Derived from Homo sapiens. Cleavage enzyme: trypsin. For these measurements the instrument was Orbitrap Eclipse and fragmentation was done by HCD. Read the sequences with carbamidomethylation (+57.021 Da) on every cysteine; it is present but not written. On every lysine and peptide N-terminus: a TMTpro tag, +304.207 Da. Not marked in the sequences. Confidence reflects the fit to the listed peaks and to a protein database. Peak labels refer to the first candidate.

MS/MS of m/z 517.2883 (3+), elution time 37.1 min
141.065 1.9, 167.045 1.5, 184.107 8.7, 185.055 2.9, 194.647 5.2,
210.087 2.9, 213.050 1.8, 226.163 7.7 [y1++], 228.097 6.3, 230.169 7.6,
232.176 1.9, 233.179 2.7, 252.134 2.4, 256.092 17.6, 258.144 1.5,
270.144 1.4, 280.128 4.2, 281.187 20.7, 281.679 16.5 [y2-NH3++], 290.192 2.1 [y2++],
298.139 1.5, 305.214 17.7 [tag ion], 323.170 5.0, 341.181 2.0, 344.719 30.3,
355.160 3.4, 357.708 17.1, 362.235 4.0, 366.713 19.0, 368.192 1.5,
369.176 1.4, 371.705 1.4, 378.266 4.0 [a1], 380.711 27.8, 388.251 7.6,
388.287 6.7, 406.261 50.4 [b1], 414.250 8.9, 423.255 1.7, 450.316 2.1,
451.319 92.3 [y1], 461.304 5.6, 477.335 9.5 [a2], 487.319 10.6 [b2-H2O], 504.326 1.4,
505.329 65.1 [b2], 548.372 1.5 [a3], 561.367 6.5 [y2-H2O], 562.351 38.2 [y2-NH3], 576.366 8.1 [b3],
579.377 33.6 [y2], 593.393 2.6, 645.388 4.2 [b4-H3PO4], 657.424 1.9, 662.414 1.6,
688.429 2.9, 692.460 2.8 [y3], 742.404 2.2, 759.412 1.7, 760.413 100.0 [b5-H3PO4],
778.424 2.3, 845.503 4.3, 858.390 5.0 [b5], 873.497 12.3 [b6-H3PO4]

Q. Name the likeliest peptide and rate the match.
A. TVAS[+79.9663]DLQK
Estimated confidence: almost certain, 99%

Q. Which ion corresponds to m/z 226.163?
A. The peak at m/z 226.163 is assigned to y1++, which represents the last residue (K), charge 2+.

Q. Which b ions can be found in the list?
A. b1, b2, b3 and b5.

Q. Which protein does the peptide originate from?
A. SH3 domain-binding protein 5-like (SH3BP5L, Q7L8J4), residues 340 to 347.